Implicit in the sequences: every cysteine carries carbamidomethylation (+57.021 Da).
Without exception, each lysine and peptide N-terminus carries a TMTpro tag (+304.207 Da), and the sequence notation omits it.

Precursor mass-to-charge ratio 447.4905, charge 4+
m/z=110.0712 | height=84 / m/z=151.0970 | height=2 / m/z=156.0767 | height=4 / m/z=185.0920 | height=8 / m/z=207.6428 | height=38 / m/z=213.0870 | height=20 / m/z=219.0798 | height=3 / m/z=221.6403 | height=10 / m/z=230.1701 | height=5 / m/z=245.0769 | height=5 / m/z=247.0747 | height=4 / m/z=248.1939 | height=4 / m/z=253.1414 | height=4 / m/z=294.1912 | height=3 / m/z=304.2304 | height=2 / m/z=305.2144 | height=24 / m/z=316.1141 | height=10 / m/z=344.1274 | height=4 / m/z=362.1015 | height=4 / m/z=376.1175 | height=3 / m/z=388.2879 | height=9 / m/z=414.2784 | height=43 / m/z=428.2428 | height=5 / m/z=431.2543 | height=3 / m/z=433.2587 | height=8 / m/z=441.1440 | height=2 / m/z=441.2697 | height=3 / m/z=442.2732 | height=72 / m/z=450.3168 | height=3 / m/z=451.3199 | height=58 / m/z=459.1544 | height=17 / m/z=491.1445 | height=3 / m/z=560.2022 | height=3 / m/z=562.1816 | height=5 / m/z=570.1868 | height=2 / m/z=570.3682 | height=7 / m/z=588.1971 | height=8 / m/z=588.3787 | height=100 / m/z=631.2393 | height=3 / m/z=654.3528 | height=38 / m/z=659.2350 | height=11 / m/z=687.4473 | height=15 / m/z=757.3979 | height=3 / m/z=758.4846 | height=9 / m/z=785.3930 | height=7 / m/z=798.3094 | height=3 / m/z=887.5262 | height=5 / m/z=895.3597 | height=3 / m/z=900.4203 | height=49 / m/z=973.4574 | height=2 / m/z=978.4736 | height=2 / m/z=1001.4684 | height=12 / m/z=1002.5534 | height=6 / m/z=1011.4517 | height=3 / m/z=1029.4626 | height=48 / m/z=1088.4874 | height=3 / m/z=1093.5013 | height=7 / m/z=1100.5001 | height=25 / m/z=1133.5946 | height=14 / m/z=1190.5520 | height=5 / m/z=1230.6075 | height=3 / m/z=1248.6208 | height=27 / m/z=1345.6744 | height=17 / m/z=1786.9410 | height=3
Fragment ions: 451.3199 (y1+ +K) | 588.3787 (y2+ +H) | 687.4473 (y3+ +V) | 758.4846 (y4+ +A) | 887.5262 (y5+ +E) | 1002.5534 (y6+ +D) | 1133.5946 (y7+ +M) | 1248.6208 (y8+ +D) | 1345.6744 (y9+ +P) | 442.2732 (b1+ +H) | 221.6403 (b1++) | 654.3528 (b3+ +PD) | 785.3930 (b4+ +M) | 900.4203 (b5+ +D) | 1029.4626 (b6+ +E) | 1100.5001 (b7+ +A) | 570.3682 (y2-H2O+) | 1230.6075 (y8-H2O+) | 1011.4517 (b6-H2O+) | 414.2784 (a1+) | 757.3979 (a4+) | 1001.4684 (a6+) | 1786.9410 (precursor+) | 185.0920 (PD-CO internal) | 213.0870 (PD internal) | 219.0798 (DM-CO internal) | 245.0769 (DE internal) | 247.0747 (DM internal) | 316.1141 (DEA internal) | 344.1274 (PDM internal) | 362.1015 (DMD internal) | 376.1175 (MDE internal) | 459.1544 (PDMD internal) | 491.1445 (DMDE internal) | 588.1971 (PDMDE internal) | 659.2350 (PDMDEA internal) | 110.0712 (immonium H) | 305.2144 (tag ion)
Best candidate: HPDMDEAVHK
Confidence in the match: confident, 99%
Modifications: only the fixed ones | Monoisotopic mass: 1785.9329 Da | Precursor mass error: -0.0 ppm | Intensity explained: 85% | Bonds covered: 9 of 9 | Source protein: SH3 and multiple ankyrin repeat domains protein 1 (Shank1, Q9WV48) | Taxon: Rattus norvegicus | Observed mass: 1785.933 Da | Residues whose order the peaks leave open: none

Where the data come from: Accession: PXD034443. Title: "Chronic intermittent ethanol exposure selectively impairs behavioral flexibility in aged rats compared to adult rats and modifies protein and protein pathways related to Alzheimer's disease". The sample derives from Rattus norvegicus. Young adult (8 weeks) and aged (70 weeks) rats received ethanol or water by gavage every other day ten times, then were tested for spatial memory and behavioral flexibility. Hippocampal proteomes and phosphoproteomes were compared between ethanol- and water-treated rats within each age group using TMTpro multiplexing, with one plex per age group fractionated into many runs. The protease used was trypsin. Data were collected on Q Exactive HF.